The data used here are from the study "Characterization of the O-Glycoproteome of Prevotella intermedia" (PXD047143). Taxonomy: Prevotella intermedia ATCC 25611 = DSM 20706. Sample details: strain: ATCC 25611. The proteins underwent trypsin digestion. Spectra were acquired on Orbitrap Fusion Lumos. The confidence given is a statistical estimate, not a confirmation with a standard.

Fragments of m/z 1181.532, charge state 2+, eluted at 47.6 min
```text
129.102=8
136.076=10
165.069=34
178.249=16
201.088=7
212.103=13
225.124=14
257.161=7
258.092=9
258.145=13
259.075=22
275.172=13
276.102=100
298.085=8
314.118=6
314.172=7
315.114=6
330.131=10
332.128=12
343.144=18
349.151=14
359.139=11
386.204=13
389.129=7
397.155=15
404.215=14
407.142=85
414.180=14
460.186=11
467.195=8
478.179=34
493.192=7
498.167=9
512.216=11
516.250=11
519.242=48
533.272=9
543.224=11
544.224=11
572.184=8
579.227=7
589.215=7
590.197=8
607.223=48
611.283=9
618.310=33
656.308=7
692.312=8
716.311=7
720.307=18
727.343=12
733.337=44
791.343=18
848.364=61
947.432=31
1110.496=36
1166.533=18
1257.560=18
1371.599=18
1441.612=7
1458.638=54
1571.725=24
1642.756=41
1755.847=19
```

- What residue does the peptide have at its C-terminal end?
  Lysine [K].

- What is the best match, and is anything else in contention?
  M(+15.99)QMAEIAISNFYVDDVDEQK [almost certain, 99%]

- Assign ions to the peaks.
  276.102 = b2; 407.142 = b3; 848.364 = y7; 1458.638 = y12; 607.223 = b5; 519.242 = y4; 733.337 = y6; 1642.756 = y14; 1110.496 = y9; 478.179 = b4; 618.310 = y5; 947.432 = y8; 1571.725 = y13; 259.075 = b2-NH3; 1755.847 = y15; 720.307 = b6; 1257.560 = y10; 791.343 = b7; 343.144 = b3-CH4SO; 1371.599 = y11; 349.151 = internal-SNF; 414.180 = b4-CH4SO; 404.215 = y3; 275.172 = y2; 386.204 = y3-H2O; 258.145 = y2-NH3; 212.103 = b2-CH4SO; 332.128 = internal-MAE; 727.343 = b7-CH4SO; 512.216 = internal-SNFY; 543.224 = b5-CH4SO; 460.186 = internal-QMAE; 136.076 = imm Y; 330.131 = internal-VDD; 258.092 = b2-H2O; 129.102 = y1-H2O; 692.312 = a6; 590.197 = b5-NH3; 389.129 = b3-H2O; 201.088 = internal-AE; 716.311 = y6-NH3; 579.227 = a5; 257.161 = y2-H2O; 1441.612 = y12-NH3; 589.215 = b5-H2O; 493.192 = internal-YVDD; 656.308 = b6-CH4SO; 314.172 = internal-AEI; 314.118 = internal-MAE-H2O

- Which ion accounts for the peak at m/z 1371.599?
  The peak at m/z 1371.599 comes from y11, that is, the last 11 residues (NFYVDDVDEQK), charge 1+.

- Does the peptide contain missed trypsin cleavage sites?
  The peptide contains none.

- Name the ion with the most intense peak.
  m/z 276.102 corresponds to b2, i.e. the first 2 residues (MQ), charge 1+.

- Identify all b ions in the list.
  b2, b3, b4, b5, b6 and b7.